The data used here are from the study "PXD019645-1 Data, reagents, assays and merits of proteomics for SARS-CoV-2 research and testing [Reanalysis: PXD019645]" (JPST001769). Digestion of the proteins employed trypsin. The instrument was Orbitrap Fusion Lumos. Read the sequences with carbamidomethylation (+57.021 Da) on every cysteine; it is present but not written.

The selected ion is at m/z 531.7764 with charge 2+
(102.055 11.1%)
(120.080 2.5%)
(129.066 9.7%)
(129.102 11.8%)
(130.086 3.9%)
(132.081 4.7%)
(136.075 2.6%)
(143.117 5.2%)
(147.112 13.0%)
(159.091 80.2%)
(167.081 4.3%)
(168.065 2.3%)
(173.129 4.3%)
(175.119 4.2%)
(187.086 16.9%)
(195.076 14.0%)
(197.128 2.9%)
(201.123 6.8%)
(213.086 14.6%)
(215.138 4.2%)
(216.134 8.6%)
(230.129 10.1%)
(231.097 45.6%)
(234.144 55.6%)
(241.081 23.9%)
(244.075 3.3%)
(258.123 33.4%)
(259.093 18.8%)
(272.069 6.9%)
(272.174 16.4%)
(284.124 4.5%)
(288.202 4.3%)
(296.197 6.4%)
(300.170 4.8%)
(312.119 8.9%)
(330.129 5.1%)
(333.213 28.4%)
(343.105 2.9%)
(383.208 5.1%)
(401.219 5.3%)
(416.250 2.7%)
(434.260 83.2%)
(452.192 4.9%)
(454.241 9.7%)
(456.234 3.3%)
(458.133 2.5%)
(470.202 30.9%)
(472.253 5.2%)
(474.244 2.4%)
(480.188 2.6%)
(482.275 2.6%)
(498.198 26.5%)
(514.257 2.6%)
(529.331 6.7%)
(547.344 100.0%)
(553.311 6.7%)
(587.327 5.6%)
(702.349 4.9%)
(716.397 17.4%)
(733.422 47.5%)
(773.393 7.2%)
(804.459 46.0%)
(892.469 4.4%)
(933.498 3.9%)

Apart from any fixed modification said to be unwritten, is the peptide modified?
None.

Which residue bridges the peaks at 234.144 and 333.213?
Observed difference: 99.069. Matching residue: valine (V). Residue mass: 99.068.

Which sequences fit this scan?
{"EEAWITVSK": "99%"}

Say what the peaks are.
ion	m/z
a1	102.06
y1-H2O	129.10
y1-NH3	130.09
y1	147.11
Imm-W	159.09
int TV-CO	173.13
int IT-H2O	197.13
int TV	201.12
int IT	215.14
y2-H2O	216.13
int AW-CO	230.13
a2	231.10
y2	234.14
b2-H2O	241.08
int AW	258.12
b2	259.09
int WI-CO	272.17
int WI	300.17
b3-H2O	312.12
b3	330.13
y3	333.21
int WIT-H2O	383.21
int WIT	401.22
y4-H2O	416.25
y4	434.26
int AWIT	472.25
b4-H2O	498.20
y5-H2O	529.33
y5	547.34
y6-NH3	716.40
y6	733.42
y7	804.46
y8	933.50

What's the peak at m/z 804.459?
The ion y7 gives the peak at m/z 804.459; it corresponds to the last 7 residues (AWITVSK), charge 1+.